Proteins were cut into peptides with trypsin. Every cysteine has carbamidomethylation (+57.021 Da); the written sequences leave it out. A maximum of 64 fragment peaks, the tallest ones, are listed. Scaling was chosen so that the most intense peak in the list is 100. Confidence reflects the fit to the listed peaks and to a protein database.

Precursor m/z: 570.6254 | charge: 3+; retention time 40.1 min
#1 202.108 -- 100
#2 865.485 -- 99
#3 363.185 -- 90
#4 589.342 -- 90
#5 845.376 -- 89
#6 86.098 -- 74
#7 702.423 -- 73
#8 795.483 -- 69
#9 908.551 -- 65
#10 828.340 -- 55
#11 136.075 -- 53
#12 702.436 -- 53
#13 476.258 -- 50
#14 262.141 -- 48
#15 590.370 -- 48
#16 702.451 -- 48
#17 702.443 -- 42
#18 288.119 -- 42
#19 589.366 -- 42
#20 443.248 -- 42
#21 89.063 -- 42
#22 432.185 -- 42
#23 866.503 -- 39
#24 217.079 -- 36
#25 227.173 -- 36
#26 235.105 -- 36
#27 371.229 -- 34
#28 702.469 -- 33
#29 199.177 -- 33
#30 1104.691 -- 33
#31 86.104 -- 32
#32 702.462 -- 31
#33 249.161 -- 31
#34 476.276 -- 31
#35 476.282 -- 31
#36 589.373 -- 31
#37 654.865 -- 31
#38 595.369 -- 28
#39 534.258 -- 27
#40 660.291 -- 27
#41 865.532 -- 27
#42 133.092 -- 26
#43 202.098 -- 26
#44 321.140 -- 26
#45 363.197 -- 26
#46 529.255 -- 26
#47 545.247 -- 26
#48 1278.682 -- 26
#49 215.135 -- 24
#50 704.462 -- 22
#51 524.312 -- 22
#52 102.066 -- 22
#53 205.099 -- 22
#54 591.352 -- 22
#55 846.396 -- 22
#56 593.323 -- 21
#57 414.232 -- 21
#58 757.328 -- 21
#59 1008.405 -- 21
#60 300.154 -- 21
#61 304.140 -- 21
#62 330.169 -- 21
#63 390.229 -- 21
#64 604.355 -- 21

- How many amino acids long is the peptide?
  The peptide is 15 residues long.

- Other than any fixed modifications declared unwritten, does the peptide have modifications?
  No, nothing to report.

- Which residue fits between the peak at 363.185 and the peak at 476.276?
  The step is 113.091; leucine or isoleucine (L/I) has residue mass 113.084 and matches it.

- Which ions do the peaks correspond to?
  immonium L/I (86.098); immonium Y (136.075); a2 (205.099); y2 (262.141); y3 (363.185); internal TAQL (414.232); b4 (432.185); internal LLTD (443.248); y4 (476.276); y5 (589.366); b6 (660.291); y6 (702.443); b7-NH3 (757.328); b8-NH3 (828.340); b8 (845.376); y7 (865.485); y11 (1278.682)

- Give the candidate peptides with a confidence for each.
  MTAQLDNAYILLTDK
Estimated confidence: firm, 99%

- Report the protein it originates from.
  Chaperonin GroEL (groEL, P42383, Helicobacter pylori), residues 210 to 224.

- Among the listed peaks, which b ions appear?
  b4, b6 and b8.

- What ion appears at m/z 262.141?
  You are looking at y2 at m/z 262.141, which corresponds to the last 2 residues (DK), charge 1+.